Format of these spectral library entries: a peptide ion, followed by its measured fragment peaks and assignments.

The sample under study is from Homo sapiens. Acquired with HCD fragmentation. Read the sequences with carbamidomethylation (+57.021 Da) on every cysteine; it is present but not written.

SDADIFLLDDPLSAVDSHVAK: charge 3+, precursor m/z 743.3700
157.061 <17>
175.072 <18> <a2>
175.119 <16>
183.149 <18>
185.165 <94>
187.090 <18>
199.181 <29>
201.124 <30> <y2-NH3>
203.067 <100> <b2>
213.160 <45>
225.196 <47>
227.175 <16>
229.118 <29>
233.165 <81>
235.092 <31>
242.150 <11>
244.130 <36>
247.108 <31>
253.192 <32>
261.160 <71>
263.088 <14>
274.104 <42> <b3>
275.103 <17>
294.182 <30>
302.099 <11> <internal DAD>
317.219 <17> <y3>
343.197 <13>
344.147 <18> <internal LDD>
357.213 <51>
371.120 <29> <b4-H2O>
389.131 <99> <b4>
393.251 <18>
428.287 <15>
438.167 <16>
456.282 <18>
457.228 <12> <internal LLDD>
474.221 <18> <a5>
489.269 <14> <internal DIFL>
502.215 <33> <b5>
526.297 <11>
541.311 <45> <y5>
628.405 <32>
656.334 <37> <y6>
677.401 <69>
755.402 <33> <y7>
778.405 <12>
790.484 <86>
826.440 <37> <y8>
879.466 <16>
901.517 <31>
913.481 <84> <y9>
918.545 <30>
947.495 <13>
1026.571 <14>
1027.544 <12>
1031.623 <77>
1119.480 <14>
1123.610 <98> <y11>
1187.718 <12>
1232.566 <15>
1238.643 <18> <y12>
1274.751 <85>
1353.666 <34> <y13>
1466.748 <12> <y14>
Est. probability: 0.90

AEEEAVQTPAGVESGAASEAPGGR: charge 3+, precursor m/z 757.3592
129.103 <14>
141.103 <9> <internal PA-CO>
155.082 <8> <internal PG>
169.098 <12> <internal PA>
171.114 <6> <internal AV>
173.093 <8> <a2>
175.120 <11> <y1>
181.062 <5>
200.104 <8> <internal GAA>
201.088 <25> <b2>
212.105 <9> <internal PGG>
213.088 <7>
226.120 <15> <internal PAG>
228.135 <6> <internal VQ>
229.133 <7> <y5²⁺>
241.083 <18> <internal EE-H2O>
259.093 <17> <internal EE>
284.125 <13>
297.193 <17>
312.121 <20> <b3-H2O>
325.188 <13> <internal PAGV>
326.185 <14>
327.131 <5>
330.131 <26> <b3>
369.189 <21> <y4-NH3>
370.128 <5> <internal EEE-H2O>
381.179 <19>
386.216 <100> <y4>
388.137 <6> <internal EEE>
391.238 <9>
408.228 <6>
411.190 <7>
439.244 <7>
441.164 <10> <b4-H2O>
454.233 <16> <internal PAGVE>
457.254 <98> <y5>
459.171 <7> <b4>
464.215 <7>
530.212 <14> <b5>
536.288 <5>
537.270 <6>
568.288 <11> <y6-H2O>
584.259 <6>
586.298 <35> <y6>
629.280 <16> <b6>
633.307 <7>
651.314 <13>
661.333 <9>
669.324 <9>
673.330 <89> <y7>
706.848 <8> <y16²⁺>
726.353 <6> <y8-H2O>
740.362 <6>
744.368 <60> <y8>
748.370 <5> <y17-H2O²⁺>
815.405 <16> <y9>
858.386 <6> <b8>
872.427 <20> <y10>
891.903 <8>
898.379 <6>
941.442 <5> <y11-H2O>
959.459 <26> <y11>
1070.495 <7> <y12-H2O>
1088.502 <17> <y12>
Est. probability: 0.99

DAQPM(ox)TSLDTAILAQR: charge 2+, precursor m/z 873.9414
111.074 <2>
120.083 <2>
122.919 <1>
122.984 <2>
129.104 <2>
136.077 <3>
159.078 <5> <a2>
175.121 <5> <y1>
181.099 <2>
183.539 <2>
187.074 <5> <b2>
204.100 <4>
245.098 <22> <internal PM(ox)>
271.721 <2>
303.181 <5> <y2>
310.217 <3>
315.133 <6> <b3>
346.149 <5> <internal PM(ox)T>
370.796 <3>
374.219 <12> <y3>
487.304 <18> <y4>
496.997 <4>
510.006 <4>
527.768 <3>
546.276 <3>
573.265 <4>
590.295 <3>
595.382 <3>
600.394 <6> <y5>
661.292 <6> <internal PM(ox)TSLD>
671.423 <4> <y6>
684.890 <15> <y13-CH4SO²⁺>
703.305 <4>
707.880 <16> <y13-H2O²⁺>
716.884 <100> <y13²⁺>
720.870 <3>
721.365 <3>
772.468 <6> <y7>
856.422 <4>
859.387 <4>
864.930 <4> <precursor-H2O²⁺>
887.502 <23> <y8>
988.425 <12>
996.500 <4>
1000.586 <17> <y9>
1087.631 <21> <y10>
1167.111 <4>
1188.678 <33> <y11>
1368.760 <17> <y13-CH4SO>
1432.769 <29> <y13>
Est. probability: 0.99